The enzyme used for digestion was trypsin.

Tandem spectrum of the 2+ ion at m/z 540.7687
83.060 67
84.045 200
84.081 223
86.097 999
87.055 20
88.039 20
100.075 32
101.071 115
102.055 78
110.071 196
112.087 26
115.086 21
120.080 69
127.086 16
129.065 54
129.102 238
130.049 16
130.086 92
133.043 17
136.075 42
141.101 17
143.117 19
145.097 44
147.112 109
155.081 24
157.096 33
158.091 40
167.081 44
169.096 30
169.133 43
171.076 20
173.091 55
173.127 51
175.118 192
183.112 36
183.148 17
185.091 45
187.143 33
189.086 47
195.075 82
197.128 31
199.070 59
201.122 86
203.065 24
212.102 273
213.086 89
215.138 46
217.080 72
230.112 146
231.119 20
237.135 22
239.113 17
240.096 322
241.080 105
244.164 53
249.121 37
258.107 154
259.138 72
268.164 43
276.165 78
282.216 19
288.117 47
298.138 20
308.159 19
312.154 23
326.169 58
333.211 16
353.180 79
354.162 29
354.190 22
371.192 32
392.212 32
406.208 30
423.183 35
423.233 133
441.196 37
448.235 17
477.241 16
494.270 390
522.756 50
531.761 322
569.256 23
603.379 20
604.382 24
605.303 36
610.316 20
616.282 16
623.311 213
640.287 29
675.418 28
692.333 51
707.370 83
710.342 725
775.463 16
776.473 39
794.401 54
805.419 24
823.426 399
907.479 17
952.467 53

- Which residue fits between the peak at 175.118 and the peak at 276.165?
  gap=101.047; residue=threonine (T); residue mass=101.048

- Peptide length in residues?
  Residue count: 9.

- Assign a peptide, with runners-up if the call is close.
    QEISEAFTR (almost certain, 99%)

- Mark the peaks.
  84.045: Imm-E-H2O; 86.097: Imm-L/I; 101.071: a1; 102.055: Imm-E; 112.087: Imm-R-NH3; 120.080: Imm-F; 158.091: y1-NH3; 173.127: int. IS-CO; 175.118: y1; 183.112: int. IS-H2O; 189.086: int. SE-CO; 199.070: int. SE-H2O; 201.122: int. IS; 217.080: int. SE; 230.112: a2; 240.096: b2-H2O; 241.080: b2-NH3; 249.121: int. FT; 258.107: b2; 259.138: y2-NH3; 276.165: y2; 288.117: int. SEA; 353.180: b3-H2O; 354.162: b3-NH3; 371.192: b3; 406.208: y3-NH3; 423.233: y3; 441.196: b4-NH3; 477.241: y4-NH3; 494.270: y4; 531.761: p-H2O++; 569.256: b5-H2O; 605.303: y5-H2O; 623.311: y5; 640.287: b6-H2O; 692.333: y6-H2O; 710.342: y6; 805.419: y7-H2O; 823.426: y7; 952.467: y8

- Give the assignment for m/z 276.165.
  m/z 276.165 is y2: the last 2 residues (TR), charge 1+.